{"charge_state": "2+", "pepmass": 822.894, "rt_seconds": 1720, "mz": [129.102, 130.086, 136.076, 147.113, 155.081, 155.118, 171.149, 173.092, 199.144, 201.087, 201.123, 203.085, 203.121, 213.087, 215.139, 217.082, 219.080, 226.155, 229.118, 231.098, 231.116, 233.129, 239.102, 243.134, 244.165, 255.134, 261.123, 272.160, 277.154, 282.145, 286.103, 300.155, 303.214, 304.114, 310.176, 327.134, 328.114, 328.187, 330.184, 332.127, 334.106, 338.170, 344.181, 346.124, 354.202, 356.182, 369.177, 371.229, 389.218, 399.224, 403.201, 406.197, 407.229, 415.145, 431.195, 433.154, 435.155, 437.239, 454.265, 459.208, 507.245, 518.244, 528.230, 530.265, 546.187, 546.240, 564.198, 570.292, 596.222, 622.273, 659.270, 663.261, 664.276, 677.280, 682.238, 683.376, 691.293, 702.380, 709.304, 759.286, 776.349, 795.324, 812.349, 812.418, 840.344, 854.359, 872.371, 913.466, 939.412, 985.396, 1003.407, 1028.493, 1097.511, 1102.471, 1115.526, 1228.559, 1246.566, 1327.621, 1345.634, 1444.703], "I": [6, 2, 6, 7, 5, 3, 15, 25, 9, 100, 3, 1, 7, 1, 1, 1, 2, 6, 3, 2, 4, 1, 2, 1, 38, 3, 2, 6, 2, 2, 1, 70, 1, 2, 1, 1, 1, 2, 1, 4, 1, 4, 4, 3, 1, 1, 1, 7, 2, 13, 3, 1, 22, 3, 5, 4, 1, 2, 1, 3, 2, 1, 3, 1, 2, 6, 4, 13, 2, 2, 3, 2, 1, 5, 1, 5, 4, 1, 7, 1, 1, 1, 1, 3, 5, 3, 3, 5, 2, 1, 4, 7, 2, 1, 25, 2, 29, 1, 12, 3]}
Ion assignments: y1-H2O at 129.10, y1-NH3 at 130.09, imm. Y at 136.08, y1 at 147.11, internal VV-CO at 171.15, a2 at 173.09, internal VV at 199.14, b2 at 201.09, internal EV-CO at 201.12, internal VM-CO at 203.12, internal TE-H2O at 213.09, internal EI-CO at 215.14, internal DT at 217.08, internal MS at 219.08, y2-H2O at 226.16, internal EV at 229.12, internal TE at 231.10, internal VM at 231.12, internal YP-CO at 233.13, internal EI at 243.13, y2 at 244.17, internal YP at 261.12, a3 at 272.16, internal IY at 277.15, b3-H2O at 282.15, internal SDT-H2O at 286.10, b3 at 300.16, internal SDT at 304.11, internal EVV-H2O at 310.18, internal YY at 327.13, internal DTE-H2O at 328.11, internal EVV at 328.19, internal VVM at 330.18, internal MSD at 334.11, internal TEI at 344.18, internal DTE at 346.12, a4 at 371.23, y3-H2O at 389.22, b4 at 399.22, internal EIY at 406.20, y3 at 407.23, internal SDTE at 433.15, internal MSDT at 435.16, internal DTEI at 459.21, internal TEIY at 507.25, b5 at 530.27, y4 at 570.29, y5 at 683.38, y6 at 812.42, y7 at 913.47, y8 at 1028.49, y9-H2O at 1097.51, y9 at 1115.53, y10-H2O at 1228.56, y10 at 1246.57, y11-H2O at 1327.62, y11 at 1345.63, y12 at 1444.70
Ranking:
  AEVVMSDTEIYYPK - almost certain
PTMs: none; Formula: C74H113N15O25S; Theoretical neutral mass: 1643.7753 Da; Matched intensity: 82%; Backbone bonds with an ion: 12 of 13; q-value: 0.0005; Source protein: Pyruvate:ferredoxin oxidoreductase and related 2-oxoacid:ferredoxin oxidoreductases, gamma subunit (porG, B5Y9E1); Position in protein: 50-63; Protein's organism: Coprothermobacter proteolyticus; Precursor neutral mass: 1643.773 Da; Stretches of unproven order: A1-E2

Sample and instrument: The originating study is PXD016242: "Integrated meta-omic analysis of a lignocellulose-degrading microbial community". Sample details: organism: SEM1b microbial consortium (Ruminiclostridium thermocellum, Coprothermobacter proteolyticus, Methanothermobacter thermautotrophicus and others); material: cells from culture; medium: spruce cellulose medium; time: 13 h. Proteolysis was carried out with trypsin. Note that the data were acquired on Q Exactive with HCD fragmentation.